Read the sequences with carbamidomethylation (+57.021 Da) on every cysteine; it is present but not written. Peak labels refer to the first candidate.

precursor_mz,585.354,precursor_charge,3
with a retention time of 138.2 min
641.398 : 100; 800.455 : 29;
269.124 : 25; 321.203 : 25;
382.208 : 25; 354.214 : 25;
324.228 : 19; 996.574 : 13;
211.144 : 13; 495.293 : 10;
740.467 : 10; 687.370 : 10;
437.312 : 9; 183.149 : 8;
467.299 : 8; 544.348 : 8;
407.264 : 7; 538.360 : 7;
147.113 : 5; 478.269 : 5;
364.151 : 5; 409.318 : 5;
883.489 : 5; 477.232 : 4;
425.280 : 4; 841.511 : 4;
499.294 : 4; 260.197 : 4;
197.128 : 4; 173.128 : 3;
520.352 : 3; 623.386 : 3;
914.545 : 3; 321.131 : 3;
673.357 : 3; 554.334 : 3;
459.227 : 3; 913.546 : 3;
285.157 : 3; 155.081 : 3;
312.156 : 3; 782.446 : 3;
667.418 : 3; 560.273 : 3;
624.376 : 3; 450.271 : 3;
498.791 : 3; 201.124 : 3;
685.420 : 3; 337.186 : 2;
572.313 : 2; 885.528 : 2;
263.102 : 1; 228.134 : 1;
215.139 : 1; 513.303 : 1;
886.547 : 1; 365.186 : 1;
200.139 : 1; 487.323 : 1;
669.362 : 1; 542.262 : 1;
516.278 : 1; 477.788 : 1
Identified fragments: y1 +K (147.113), y2 +L (260.197), y4 +NI (487.323), y5 +G (544.348), y6 +P (641.398), y6 2+ (321.203), y7 +V (740.467), y8 +T (841.511), b2 +LP (211.144), b3 +I (324.228), b4 +I (437.312), b5 +T (538.360), b7 +FD (800.455), b8 +L (913.546), y6-NH3 (624.376), b5-H2O (520.352), b6-H2O (667.418), b7-H2O (782.446), b9-H2O (996.574), a2 (183.149), a4 (409.318), PG internal (155.081), TV-CO internal (173.128), VP internal (197.128), NI-CO internal (200.139), TV internal (201.124), IT internal (215.139), NI internal (228.134), FD internal (263.102), PGN internal (269.124), GNI internal (285.157), TFD internal (364.151), PGNI internal (382.208), ITFD internal (477.232), PGNIL internal (495.293), PIITFD internal (687.370), b8 13C (914.545)
ID: LPIITFDLTVPGNILK 0.99
Modifications: none | Elemental formula: C84H140N18O22 | Calculated monoisotopic mass: 1753.0390 Da | Explained intensity: 79% | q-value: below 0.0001

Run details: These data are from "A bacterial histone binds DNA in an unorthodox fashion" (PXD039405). Proteolytic enzyme: trypsin. Fragmented using HCD.